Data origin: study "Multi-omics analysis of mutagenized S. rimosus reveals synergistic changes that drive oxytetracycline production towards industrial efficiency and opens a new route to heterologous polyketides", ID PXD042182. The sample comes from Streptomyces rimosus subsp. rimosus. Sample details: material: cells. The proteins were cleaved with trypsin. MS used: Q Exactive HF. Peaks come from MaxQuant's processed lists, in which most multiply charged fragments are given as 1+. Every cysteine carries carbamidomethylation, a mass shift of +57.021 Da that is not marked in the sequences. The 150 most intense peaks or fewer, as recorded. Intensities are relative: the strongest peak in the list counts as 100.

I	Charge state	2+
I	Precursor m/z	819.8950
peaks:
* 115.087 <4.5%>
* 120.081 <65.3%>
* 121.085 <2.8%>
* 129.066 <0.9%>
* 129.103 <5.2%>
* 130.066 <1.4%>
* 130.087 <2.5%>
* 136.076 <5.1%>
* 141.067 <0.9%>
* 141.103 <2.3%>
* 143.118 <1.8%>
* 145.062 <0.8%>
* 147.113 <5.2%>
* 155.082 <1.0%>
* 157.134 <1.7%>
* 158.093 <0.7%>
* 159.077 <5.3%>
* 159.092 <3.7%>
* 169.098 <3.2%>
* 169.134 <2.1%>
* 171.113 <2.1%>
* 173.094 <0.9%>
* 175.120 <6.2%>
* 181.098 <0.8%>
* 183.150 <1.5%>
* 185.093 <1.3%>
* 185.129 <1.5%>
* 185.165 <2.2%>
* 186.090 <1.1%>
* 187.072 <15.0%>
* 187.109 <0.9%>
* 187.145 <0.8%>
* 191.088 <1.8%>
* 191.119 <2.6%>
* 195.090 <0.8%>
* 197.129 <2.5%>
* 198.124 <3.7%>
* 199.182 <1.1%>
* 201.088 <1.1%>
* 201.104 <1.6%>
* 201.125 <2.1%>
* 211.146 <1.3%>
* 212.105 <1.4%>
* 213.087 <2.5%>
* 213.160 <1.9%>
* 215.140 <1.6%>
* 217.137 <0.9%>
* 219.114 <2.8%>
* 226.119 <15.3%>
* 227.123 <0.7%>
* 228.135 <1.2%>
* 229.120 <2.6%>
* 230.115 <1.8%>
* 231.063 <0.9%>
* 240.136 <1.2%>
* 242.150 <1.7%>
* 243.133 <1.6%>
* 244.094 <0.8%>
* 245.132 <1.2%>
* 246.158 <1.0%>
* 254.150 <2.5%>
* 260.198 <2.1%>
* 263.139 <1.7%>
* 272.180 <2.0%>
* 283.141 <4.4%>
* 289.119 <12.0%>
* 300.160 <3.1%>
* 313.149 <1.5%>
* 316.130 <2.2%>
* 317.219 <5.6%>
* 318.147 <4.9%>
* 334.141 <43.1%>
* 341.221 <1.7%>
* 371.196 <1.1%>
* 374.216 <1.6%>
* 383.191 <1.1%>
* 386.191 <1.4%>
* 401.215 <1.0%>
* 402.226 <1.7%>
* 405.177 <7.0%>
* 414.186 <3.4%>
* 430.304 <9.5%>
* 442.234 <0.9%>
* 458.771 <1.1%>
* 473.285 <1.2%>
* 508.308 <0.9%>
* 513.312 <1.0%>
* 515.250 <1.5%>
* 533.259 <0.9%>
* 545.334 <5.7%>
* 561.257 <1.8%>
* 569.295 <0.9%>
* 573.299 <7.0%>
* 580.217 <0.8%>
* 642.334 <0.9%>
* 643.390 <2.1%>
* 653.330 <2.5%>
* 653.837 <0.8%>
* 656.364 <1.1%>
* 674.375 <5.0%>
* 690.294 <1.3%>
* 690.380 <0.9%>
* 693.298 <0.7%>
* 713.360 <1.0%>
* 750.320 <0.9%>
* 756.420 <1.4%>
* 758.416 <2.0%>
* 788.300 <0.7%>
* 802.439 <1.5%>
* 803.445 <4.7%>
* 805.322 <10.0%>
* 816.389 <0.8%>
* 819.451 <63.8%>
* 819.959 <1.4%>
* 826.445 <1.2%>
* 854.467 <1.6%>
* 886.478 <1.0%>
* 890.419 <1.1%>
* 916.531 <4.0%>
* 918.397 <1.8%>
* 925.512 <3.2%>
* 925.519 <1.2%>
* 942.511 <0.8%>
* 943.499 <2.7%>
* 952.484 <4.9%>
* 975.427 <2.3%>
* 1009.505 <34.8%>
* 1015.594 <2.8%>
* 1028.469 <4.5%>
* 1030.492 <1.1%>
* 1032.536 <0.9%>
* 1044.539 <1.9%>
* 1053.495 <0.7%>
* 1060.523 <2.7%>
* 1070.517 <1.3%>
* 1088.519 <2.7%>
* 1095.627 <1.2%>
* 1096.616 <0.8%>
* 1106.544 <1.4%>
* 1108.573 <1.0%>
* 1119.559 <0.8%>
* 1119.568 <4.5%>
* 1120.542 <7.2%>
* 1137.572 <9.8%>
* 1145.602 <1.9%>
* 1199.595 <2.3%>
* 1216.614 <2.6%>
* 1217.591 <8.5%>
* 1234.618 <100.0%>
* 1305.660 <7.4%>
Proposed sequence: DAFAPQGMFEDLGLK
Estimated confidence: high, 99%
Elemental formula: C74H111N17O23S
Backbone bonds with an ion: 12 of 14
From protein: 1-deoxy-D-xylulose-5-phosphate synthase (dxs1, A0ABY3YZF5)
Position in protein: 232-246
Measured neutral mass: 1637.775 Da
Fragment assignments:
y(11)	1234.618
imm. F	120.081
b(3)	334.141
y(9)	1009.505
int PQ	226.119
b(2)	187.072
y(10)	1137.572
y(4)	430.304
y(11)-NH3	1217.591
y(12)	1305.660
y(10)-NH3	1120.542
b(4)	405.177
y(5)	545.334
y(3)	317.219
a(2)	159.077
y(1)	147.113
y(1)-H2O	129.103
y(6)	674.375
y(8)	952.484
int PQG	283.141
int PQ-CO	198.124
int AP	169.098
int AF	219.114
imm. F M+1	121.085
int AF-CO	191.119
y(11)-H2O	1216.614
int DL	229.120
y(1)-NH3	130.087
y(12) 2+	653.330
int AP-CO	141.103
b(3)-H2O	316.130
int DL-CO	201.125
y(2)	260.198
int LG	171.113
int LG-CO	143.118
int PQGMFE	690.294
int QG	186.090
y(6)-H2O	656.364
y(10)-H2O	1119.559
y(12) 2+ M+1	653.837
int PQ M+1	227.123
int QG-CO	158.093